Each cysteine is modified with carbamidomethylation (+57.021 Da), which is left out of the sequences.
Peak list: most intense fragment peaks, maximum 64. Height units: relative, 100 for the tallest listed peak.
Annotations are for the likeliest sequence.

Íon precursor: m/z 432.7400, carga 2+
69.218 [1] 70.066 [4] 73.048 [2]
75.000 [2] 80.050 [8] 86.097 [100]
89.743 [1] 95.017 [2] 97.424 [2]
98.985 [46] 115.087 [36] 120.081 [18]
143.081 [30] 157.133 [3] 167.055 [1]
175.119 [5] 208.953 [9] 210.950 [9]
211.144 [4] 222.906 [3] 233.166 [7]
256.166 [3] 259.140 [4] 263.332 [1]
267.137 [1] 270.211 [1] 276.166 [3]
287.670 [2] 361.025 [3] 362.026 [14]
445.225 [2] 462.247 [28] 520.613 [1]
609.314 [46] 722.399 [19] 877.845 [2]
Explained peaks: imm(L/I) (86.10), a2 (115.09), imm(F) (120.08), b2 (143.08), y1 (175.12), b3 (256.17), y2-NH3 (259.14), y2 (276.17), y3 (462.25), y4 (609.31), y5 (722.40)
Matches:
1. AALFWTR (confident, 99%)
Formula: C42H61N11O9
Calculated monoisotopic mass: 863.4654 Da
Intensity explained: 69%
Backbone bonds with an ion: 5 of 6
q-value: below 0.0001
Protein: Uncharacterized protein (NVIE_027190, A0A060HKF5)
Species: Nitrososphaera viennensis
Measured neutral mass: 863.465 Da
Order taken from the database: none

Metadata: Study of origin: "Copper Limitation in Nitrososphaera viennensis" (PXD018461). Taxon: Nitrososphaera viennensis EN76. Protease used: trypsin. Acquired on Q Exactive Plus. Note that fragments of known charge are reported as if singly charged.